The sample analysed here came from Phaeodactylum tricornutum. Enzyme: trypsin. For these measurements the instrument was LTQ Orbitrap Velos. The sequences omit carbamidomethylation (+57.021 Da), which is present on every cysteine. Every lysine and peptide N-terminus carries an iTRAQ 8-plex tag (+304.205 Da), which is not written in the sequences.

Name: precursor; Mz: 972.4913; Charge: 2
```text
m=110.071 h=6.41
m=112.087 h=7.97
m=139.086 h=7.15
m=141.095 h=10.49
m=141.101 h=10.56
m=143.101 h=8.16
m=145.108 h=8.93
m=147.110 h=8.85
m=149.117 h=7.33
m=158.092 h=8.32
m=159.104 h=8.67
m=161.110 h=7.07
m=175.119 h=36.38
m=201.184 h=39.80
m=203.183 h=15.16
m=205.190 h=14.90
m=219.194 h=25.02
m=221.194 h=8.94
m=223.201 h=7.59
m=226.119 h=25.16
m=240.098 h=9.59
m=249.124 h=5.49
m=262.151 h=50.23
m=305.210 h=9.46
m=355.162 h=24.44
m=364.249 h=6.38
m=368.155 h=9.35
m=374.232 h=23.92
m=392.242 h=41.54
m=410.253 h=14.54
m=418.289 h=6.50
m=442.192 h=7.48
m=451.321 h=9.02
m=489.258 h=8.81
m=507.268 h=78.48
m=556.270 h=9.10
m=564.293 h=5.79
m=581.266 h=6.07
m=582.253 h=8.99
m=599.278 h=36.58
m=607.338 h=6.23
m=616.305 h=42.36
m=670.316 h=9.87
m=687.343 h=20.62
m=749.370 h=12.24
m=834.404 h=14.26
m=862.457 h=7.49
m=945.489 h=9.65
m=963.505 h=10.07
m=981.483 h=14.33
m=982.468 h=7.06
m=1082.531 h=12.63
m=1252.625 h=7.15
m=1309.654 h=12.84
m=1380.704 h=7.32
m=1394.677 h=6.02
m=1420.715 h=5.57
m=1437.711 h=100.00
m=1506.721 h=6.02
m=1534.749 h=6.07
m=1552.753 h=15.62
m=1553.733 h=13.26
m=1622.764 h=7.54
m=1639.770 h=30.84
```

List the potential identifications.
SN(deam)GAGGLTFFAPQESR
Reliability: firm

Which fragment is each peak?
1437.711 = y14 | 507.268 = b2 | 262.151 = y2 | 616.305 = y5 | 392.242 = b1 | 599.278 = y5-NH3 | 175.119 = y1 | 226.119 = int. PQ | 355.162 = int. PQE | 687.343 = y6 | 1552.753 = y15 | 981.483 = y8 | 834.404 = y7 | 1309.654 = y12 | 1082.531 = y9 | 749.370 = b6 | 963.505 = b8 | 670.316 = y6-NH3 | 945.489 = b8-H2O | 305.210 = intact tag | 489.258 = b2-H2O | 158.092 = y1-NH3 | 112.087 = imm R-NH3 | 862.457 = b7 | 442.192 = int. PQES | 1380.704 = y13 | 1252.625 = y11 | 364.249 = a1 | 1534.749 = y15-H2O | 564.293 = b3 | 249.124 = int. TF